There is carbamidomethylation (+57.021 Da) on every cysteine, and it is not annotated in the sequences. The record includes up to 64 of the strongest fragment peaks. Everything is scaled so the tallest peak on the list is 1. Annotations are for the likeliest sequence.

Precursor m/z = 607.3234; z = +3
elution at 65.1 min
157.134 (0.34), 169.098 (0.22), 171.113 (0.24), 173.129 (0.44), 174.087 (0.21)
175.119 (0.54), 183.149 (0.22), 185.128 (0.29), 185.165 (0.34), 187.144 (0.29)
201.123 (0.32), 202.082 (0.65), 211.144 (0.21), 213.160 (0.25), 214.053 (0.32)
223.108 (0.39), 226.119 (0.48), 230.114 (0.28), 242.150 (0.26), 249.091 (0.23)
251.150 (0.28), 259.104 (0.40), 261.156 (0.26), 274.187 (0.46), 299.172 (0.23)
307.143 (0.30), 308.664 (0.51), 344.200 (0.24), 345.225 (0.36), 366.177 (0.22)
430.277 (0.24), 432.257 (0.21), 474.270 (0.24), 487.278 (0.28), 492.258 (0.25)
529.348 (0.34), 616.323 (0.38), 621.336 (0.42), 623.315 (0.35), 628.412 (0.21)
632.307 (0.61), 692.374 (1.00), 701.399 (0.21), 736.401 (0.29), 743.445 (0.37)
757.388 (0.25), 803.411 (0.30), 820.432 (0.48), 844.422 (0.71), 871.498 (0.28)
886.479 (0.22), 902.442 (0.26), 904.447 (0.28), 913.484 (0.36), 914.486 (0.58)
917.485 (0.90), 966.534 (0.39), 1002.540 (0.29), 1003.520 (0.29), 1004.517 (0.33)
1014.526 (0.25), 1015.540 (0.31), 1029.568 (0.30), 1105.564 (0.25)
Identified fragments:
692.374 → y6
917.485 → y8
175.119 → y1
308.664 → b5++
820.432 → y7
621.336 → y5
616.323 → b5
345.225 → y3
1004.517 → y9
803.411 → y7-NH3
251.150 → b2
487.278 → b4
1105.564 → y10
474.270 → y4
366.177 → internal VHE
Matches:
#1 HLVHEVTSPQAFEGLR [firm, 99%]
Modifications: none
Calculated monoisotopic mass: 1818.9377 Da
Error: +5.9 ppm
Matched intensity: 29%
Measured neutral mass: 1818.948 Da

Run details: The peptides come from proteins digested with trypsin. Which instrument? Q Exactive.